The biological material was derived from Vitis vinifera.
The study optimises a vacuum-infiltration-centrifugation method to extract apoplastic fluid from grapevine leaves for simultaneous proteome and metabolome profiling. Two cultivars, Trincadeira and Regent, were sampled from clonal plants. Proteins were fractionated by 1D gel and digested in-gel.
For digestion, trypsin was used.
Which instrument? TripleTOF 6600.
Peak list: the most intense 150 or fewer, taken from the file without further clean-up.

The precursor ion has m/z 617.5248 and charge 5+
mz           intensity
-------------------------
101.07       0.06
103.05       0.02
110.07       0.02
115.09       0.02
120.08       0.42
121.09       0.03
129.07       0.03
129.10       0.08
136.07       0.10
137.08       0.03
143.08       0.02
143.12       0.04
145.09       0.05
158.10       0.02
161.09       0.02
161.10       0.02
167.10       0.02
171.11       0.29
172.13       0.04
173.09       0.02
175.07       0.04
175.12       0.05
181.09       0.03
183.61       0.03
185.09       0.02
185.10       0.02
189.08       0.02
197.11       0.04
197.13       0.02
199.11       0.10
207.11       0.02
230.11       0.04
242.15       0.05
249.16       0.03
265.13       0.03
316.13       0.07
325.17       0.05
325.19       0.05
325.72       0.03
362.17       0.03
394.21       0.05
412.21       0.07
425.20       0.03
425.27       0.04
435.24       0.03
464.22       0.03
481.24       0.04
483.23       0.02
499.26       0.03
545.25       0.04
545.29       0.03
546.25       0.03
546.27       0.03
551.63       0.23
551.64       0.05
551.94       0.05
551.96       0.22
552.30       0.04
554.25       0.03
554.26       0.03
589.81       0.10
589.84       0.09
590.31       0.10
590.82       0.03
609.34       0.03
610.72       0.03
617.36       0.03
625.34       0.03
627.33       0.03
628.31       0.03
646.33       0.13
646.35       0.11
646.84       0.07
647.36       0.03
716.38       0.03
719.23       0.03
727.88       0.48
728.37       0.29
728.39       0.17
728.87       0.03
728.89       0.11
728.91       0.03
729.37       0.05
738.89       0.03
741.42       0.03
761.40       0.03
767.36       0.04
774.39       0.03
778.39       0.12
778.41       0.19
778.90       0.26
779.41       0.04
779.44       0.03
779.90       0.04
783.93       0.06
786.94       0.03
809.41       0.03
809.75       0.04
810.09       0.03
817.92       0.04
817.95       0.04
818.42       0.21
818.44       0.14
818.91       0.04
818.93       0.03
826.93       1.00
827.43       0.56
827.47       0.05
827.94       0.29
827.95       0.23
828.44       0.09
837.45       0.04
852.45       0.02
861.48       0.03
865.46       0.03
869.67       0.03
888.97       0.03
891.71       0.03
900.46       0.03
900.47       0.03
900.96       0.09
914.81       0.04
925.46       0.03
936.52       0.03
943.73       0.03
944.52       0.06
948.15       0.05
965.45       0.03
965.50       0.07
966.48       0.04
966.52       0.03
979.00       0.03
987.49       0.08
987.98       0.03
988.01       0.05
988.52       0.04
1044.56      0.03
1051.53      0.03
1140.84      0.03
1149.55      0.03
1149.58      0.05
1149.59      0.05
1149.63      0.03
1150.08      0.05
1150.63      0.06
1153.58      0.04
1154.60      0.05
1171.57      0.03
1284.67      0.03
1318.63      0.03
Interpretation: IGATSDLKPVQSSFPTYLGRPWKEYSR
Confidence: high
Could also be: none in contention
Monoisotopic mass: 3082.5876 Da; Explained intensity: 67%; Order taken from the database: I1-G2, T4-D6, P9-V10, G19-R20, P21-K23, Y25-S26
Fragment ions: 101.07 (imm. Q) | 120.08 (imm. F) | 121.09 (imm. F 13C) | 136.07 (imm. Y) | 143.12 (a2) | 161.09 (internal TS-CO) | 171.11 (b2) | 173.09 (internal AT) | 175.07 (internal SS) | 175.12 (y1) | 181.09 (internal PT-H2O) | 189.08 (internal TS) | 197.13 (internal PV) | 199.11 (internal PT) | 230.11 (internal GAT) | 242.15 (b3) | 325.19 (b4-H2O) | 362.17 (internal PTY) | 412.21 (b5-H2O) | 425.20 (y3) | 483.23 (y7^2) | 499.26 (internal PVQSS) | 545.25 (b6) | 546.25 (b6 13C) | 551.63 (y13^3) | 551.96 (y13^3 13C) | 552.30 (y8-H2O^2) | 554.26 (y4) | 589.81 (y9^2) | 590.31 (b12-H2O^2) | 590.82 (b12-NH3^2) | 646.35 (y10^2) | 646.84 (y10^2 13C) | 716.38 (b14^2) | 727.88 (y11^2) | 728.37 (y11^2 13C) | 728.39 (y11^2 13C) | 728.87 (y11^2 13C2) | 728.89 (y11^2 13C2) | 778.41 (y12^2) | 778.90 (y12^2 13C) | 779.41 (y12^2 13C2) | 809.41 (y20^3) | 809.75 (y20^3 13C) | 810.09 (y20^3 13C2) | 817.92 (y13-H2O^2) | 818.42 (y13-NH3^2) | 818.91 (y13-NH3^2 13C) | 818.93 (y13-NH3^2 13C) | 826.93 (y13^2) | 827.43 (y13^2 13C) | 827.94 (y13^2 13C2) | 828.44 (y13^2 13C3) | 865.46 (b9-H2O) | 900.46 (y14^2) | 944.52 (b18-H2O^2) | 948.15 (y24^3) | 965.50 (y7) | 966.52 (y7 13C) | 979.00 (y16-NH3^2) | 987.49 (y16^2) | 1051.53 (y17^2) | 1149.58 (y19^2) | 1150.08 (y19^2 13C) | 1284.67 (b13)